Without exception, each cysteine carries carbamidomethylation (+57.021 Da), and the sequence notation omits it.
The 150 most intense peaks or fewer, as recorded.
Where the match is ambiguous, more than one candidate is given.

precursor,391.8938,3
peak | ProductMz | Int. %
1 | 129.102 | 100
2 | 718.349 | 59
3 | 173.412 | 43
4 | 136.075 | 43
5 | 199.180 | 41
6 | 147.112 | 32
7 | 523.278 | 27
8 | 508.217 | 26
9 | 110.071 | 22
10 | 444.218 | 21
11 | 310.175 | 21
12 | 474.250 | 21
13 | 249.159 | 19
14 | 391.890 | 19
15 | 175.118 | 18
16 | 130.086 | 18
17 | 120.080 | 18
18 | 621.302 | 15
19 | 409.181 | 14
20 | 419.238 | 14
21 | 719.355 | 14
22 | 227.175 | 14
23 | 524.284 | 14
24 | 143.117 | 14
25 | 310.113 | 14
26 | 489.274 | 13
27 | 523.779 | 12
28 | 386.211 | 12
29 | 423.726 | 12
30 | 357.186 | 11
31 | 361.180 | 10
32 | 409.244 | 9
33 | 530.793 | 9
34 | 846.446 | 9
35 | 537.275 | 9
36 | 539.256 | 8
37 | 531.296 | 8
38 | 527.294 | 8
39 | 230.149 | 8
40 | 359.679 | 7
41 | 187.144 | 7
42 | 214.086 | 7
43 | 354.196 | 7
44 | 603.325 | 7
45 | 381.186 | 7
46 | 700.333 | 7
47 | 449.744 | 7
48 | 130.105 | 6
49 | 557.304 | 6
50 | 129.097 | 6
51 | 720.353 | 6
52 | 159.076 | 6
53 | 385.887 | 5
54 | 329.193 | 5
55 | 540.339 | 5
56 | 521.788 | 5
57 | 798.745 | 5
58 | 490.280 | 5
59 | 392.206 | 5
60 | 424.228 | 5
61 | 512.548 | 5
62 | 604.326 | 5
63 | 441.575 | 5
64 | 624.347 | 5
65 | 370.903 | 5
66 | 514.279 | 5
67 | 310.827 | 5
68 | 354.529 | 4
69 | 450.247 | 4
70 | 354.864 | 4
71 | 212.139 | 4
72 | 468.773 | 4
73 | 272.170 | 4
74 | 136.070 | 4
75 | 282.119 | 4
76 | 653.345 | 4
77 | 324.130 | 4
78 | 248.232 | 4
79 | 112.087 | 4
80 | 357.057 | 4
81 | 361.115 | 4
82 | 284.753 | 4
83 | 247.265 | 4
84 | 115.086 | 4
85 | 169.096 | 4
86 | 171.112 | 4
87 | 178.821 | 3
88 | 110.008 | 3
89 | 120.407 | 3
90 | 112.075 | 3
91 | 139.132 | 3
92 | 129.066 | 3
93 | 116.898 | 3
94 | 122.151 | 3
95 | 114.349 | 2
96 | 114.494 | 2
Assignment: LLTKN(+0.98)GHVYK
How sure: 0.99
Next best: none
Monoisotopic mass: 1172.6554 Da
Backbone bonds with an ion: 8 of 9
Protein: FACT complex subunit SSRP1 (SSRP1, Q08945)
Protein positions: 64-73
Measured neutral mass: 1172.660 Da
Explained peaks:
129.102: y1-H2O
718.349: y6
136.075: Imm-Y
199.180: a2
147.112: y1
110.071: Imm-H
310.175: y2
474.250: y8 2+
391.890: p 3+
130.086: y1-NH3
409.181: internal N(+0.98)GHV
719.355: y6 isotope
227.175: b2
310.113: internal N(+0.98)GH
423.726: y7 2+
409.244: y3
530.793: y9 2+
846.446: y7
531.296: y9 2+ isotope
359.679: y6 2+
354.196: y9 3+
603.325: y5
130.105: y1-H2O isotope
720.353: y6 2nd isotope
385.887: p-H2O 3+
521.788: y9-H2O 2+
424.228: y7 2+ isotope
604.326: y5 isotope
514.279: b9 2+
354.529: y9 3+ isotope
354.864: y9 3+ 2nd isotope

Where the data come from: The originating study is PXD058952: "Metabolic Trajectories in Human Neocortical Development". The specimen is from Homo sapiens. Reduction/alkylation, S-trap trypsin digestion; EASY-nanoLC with 50 cm C18 column, 80 min gradient; Orbitrap Fusion; DDA (HCD) for spectral library, DIA with 40 variable windows for samples. Cleaved with trypsin. The instrument was Orbitrap Fusion, and the fragmentation method was HCD.